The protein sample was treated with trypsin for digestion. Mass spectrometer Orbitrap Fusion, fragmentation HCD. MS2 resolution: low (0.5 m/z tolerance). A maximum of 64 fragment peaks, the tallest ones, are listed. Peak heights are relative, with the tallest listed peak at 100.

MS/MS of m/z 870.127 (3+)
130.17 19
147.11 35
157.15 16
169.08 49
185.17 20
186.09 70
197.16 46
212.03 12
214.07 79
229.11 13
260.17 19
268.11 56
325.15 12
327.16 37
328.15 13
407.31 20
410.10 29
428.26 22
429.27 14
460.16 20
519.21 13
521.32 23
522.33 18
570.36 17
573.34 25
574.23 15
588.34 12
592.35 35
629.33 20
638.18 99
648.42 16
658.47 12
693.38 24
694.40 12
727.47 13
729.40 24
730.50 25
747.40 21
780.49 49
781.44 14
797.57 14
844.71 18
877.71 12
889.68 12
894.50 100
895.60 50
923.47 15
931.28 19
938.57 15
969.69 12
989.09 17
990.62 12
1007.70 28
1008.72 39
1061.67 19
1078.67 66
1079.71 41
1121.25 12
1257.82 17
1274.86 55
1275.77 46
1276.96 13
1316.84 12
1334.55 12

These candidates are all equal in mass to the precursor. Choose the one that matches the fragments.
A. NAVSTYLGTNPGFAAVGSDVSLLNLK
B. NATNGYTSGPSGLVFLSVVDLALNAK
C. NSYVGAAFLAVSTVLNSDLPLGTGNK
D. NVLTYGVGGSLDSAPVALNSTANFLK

D

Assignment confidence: very high
Peak assignments: y8+ at 894.50, b2+ at 214.07, a2+ at 186.09, y10+ at 1078.67, y12+ at 1274.86, y8+ 13C at 895.60, y7+ at 780.49, y12+ 13C at 1275.77, y10+ 13C at 1079.71, b3+ at 327.16, y5+ at 592.35, y1+ at 147.11, y9+ at 1007.70, b5-H2O+ at 573.34, y6+ at 693.38, b7-H2O+ at 729.40, y4+ at 521.32, b4+ at 428.26, b7+ at 747.40, y3+ at 407.31, b11+ at 1061.67, y2+ at 260.17, b6+ at 648.42, y7+ 13C at 781.44, y9-NH3+ at 990.62, b14+ at 1334.55, y6+ 13C at 694.40